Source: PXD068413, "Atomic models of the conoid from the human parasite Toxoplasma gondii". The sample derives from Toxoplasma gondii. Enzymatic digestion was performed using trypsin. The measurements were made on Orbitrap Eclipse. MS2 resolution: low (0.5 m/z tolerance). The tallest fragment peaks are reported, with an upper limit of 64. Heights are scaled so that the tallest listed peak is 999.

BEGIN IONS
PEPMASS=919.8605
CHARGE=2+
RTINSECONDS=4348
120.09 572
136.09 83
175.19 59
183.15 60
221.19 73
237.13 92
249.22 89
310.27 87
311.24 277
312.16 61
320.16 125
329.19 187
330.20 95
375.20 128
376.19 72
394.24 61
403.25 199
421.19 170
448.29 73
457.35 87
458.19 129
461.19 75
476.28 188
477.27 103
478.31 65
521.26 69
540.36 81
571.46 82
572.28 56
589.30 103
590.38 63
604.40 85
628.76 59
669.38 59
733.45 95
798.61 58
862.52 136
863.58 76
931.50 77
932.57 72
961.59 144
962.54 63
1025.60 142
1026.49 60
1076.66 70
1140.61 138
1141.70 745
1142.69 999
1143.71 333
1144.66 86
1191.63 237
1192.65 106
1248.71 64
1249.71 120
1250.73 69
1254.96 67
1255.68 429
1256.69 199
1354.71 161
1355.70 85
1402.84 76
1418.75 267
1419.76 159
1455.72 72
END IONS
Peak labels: imm F at 120.09 | y9 at 1255.68 | y10 at 1418.75 | b4-H2O at 403.25 | y9 iso1 at 1256.69 | b4 at 421.19 | a11 at 1354.71 | y10 iso1 at 1419.76 | y7 at 1025.60 | y8 at 1140.61 | y6 at 862.52 | b3 at 320.16 | y5 at 733.45 | y2 at 310.27 | y3 at 457.35 | y4 at 604.40 | imm Y at 136.09 | y6 iso1 at 863.58 | y7 iso1 at 1026.49
Interpretation: GDFTYDDYEEM(ox)FYK
Assignment confidence: confident, 99%
Not ruled out: none
Modified residues: oxidation on M11
Formula: C84H107N15O30S
Bond coverage: 10 of 13
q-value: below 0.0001
Protein match: Transmembrane protein (TGME49_229920, A0A125YS26)
Observed mass: 1837.706 Da
Residues the ladder does not order: G1-F3, Y13-K14